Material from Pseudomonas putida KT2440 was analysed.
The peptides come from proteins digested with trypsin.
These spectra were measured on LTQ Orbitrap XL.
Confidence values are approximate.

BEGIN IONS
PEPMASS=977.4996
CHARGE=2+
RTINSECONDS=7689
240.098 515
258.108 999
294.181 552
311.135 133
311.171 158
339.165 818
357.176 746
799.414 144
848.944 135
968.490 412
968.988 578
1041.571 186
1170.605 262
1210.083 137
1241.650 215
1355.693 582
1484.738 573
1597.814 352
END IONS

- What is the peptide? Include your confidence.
  EQVLENAETYKQQVFK - 99%

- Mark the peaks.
  240.098,b2-H2O
258.108,b2
294.181,y2
339.165,b3-H2O
357.176,b3
799.414,y13(2+)
848.944,y14(2+)
968.490,precursor-H2O(2+)
968.988,precursor-NH3(2+)
1041.571,y8
1170.605,y9
1241.650,y10
1355.693,y11
1484.738,y12
1597.814,y13